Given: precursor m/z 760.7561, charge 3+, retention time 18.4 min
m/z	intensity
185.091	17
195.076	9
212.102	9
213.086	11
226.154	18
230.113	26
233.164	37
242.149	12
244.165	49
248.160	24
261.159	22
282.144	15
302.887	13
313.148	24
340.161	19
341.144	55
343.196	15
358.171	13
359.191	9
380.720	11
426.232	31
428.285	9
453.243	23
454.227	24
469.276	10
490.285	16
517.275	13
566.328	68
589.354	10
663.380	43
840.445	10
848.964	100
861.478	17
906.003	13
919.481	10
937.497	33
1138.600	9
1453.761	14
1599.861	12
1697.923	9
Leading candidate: QTGAILPPSPKSEITPPPPQPK [90%]
Mods: none
Formula: C104H170N26O31
Share of listed intensity explained: 67%
Cleavages seen: 10 of 21
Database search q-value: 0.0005
Source protein: Lipoamide acyltransferase component of branched-chain alpha-keto acid dehydrogenase complex, mitochondrial (Dbt, P53395)
Location: 212-233
Organism: Mus musculus
Measured neutral mass: 2279.246 Da
Marked peaks: int(PS) (185.091); b2-H2O (212.102); b2-NH3 (213.086); y2-H2O (226.154); b2 (230.113); int(GAI) (242.149); y2 (244.165); int(PPS) (282.144); b4-H2O (340.161); b4-NH3 (341.144); int(TGAI) (343.196); b4 (358.171); y7^2+ (380.720); b5-H2O (453.243); b5-NH3 (454.227); y4 (469.276); int(PPPPQ) (517.275); y5 (566.328); y6 (663.380); y16-NH3^2+ (840.445); y16^2+ (848.964); y8 (861.478); y15 (1599.861)

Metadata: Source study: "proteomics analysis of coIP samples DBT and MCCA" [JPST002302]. The sample analysed here came from Mus musculus. Experimental condition: treatment: anti-DBT antibody pull-down. Protease for the digest: trypsin. Setup: Q Exactive, HCD.